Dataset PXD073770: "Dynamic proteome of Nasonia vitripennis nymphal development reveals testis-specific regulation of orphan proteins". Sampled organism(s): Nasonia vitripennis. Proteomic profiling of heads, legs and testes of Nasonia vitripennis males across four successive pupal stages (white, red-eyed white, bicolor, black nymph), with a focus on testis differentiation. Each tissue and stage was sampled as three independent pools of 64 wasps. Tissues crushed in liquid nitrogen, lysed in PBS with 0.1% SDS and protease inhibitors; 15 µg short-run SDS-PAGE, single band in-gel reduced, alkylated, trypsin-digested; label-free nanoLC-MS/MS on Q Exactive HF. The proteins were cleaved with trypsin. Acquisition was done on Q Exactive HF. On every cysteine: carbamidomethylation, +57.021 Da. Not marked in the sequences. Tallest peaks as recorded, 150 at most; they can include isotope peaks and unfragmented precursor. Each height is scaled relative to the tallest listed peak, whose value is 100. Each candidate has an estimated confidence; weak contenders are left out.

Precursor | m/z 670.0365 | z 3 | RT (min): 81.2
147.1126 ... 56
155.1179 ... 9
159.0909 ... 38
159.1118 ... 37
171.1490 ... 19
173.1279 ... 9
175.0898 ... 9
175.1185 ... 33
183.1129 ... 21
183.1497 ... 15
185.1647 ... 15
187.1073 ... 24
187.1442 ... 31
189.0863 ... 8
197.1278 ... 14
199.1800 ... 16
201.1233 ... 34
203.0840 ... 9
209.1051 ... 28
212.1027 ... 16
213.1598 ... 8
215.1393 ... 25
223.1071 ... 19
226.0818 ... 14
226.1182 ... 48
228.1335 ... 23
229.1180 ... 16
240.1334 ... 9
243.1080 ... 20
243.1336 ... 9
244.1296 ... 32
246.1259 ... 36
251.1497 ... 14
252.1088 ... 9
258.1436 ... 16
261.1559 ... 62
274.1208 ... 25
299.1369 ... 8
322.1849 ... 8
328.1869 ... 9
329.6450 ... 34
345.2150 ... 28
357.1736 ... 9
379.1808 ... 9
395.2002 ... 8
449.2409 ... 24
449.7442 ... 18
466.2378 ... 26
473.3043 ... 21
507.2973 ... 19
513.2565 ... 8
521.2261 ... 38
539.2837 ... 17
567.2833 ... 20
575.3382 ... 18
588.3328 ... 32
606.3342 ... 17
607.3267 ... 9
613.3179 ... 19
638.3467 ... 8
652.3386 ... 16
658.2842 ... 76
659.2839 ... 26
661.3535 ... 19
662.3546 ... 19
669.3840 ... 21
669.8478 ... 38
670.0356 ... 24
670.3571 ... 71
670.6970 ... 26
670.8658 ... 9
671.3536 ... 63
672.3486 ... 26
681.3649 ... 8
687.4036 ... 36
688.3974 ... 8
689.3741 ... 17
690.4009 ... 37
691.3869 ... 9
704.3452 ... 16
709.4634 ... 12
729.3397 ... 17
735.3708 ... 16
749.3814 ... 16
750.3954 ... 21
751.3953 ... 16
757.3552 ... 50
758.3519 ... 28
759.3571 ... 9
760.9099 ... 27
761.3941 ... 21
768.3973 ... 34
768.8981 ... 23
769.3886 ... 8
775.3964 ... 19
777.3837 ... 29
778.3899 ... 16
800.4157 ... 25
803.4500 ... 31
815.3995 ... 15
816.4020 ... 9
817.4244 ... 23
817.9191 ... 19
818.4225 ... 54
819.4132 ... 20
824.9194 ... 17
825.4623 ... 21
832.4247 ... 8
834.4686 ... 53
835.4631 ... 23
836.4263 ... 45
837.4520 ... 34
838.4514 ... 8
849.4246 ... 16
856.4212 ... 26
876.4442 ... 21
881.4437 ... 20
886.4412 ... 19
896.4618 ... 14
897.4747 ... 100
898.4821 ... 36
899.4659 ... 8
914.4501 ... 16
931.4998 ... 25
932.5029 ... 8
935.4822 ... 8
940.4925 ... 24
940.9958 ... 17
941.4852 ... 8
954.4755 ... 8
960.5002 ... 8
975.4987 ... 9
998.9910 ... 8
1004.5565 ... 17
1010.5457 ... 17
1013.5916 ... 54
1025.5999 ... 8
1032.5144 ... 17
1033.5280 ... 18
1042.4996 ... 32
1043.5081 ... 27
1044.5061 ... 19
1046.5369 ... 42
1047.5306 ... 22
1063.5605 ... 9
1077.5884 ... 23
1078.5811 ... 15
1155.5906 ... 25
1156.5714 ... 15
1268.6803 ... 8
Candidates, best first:
  KPNMTVFLDKFVDLVNK (prob. 99%)
Modified residues: none; Chemical formula: C93H150N22O25S; Theoretical neutral mass: 2007.0863 Da; Precursor error: +0.7 ppm; Matched intensity: 20%; Bond coverage: 10 of 16; Precursor neutral mass: 2007.088 Da
Fragment annotation: y1+ (147.1126); y2+ (261.1559); y4+ (473.3043); y5+ (588.3328); y6+ (687.4036); y7+ (834.4686); y9+ (1077.5884); y16++ (940.4925); b7+ (818.4225); b8+ (931.4998); b9+ (1046.5369); b11++ (661.3535); b13++ (768.3973); y2-NH3+ (244.1296); y13-NH3++ (760.9099); b3-H2O+ (322.1849); b7-H2O+ (800.4157); b11-H2O++ (652.3386); p+++ (670.0356); int VDL (328.1869); b13++ isotope (768.8981); b8+ isotope (932.5029); y16++ isotope (940.9958)